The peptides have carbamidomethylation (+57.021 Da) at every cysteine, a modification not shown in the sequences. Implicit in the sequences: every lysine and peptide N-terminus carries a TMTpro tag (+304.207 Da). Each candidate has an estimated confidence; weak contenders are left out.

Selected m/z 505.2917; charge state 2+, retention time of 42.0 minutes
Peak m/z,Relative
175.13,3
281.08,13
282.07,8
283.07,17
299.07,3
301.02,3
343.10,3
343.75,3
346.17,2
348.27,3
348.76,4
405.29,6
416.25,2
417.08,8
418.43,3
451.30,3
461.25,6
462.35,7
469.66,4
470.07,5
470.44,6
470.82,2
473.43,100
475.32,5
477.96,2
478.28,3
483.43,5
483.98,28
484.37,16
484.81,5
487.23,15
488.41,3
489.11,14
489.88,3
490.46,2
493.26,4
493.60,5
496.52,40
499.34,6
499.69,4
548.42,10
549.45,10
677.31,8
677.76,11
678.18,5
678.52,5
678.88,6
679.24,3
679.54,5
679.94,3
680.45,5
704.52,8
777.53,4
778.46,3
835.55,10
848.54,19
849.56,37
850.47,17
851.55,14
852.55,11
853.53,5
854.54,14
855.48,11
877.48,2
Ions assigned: 175.13 y1 +R | 418.43 b1 +L | 489.11 b2 +A | 677.31 b4 +GM | 835.55 b6 +TG | 461.25 a2 | 496.52 p-H2O++
Candidates, best first:
#1 LAGMTGR, probability 0.70
#2 another sequence or form, probability 0.30

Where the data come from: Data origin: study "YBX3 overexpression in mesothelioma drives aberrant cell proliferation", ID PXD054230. Sample origin: Homo sapiens. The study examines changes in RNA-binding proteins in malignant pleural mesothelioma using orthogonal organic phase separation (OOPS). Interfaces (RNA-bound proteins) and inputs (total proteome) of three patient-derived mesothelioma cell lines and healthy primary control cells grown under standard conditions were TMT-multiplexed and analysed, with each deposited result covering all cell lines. Sample conditions: material: cultured cells; extract: OOPS interface (RNA-bound proteins); mixed conditions: mesothelioma patient-derived cell lines 7T, 8T, 13T and healthy primary control cells. Digestion of the proteins employed trypsin. The instrument was Orbitrap Fusion Lumos, and the fragmentation method was CID. Fragment m/z values are accurate only to about 0.5.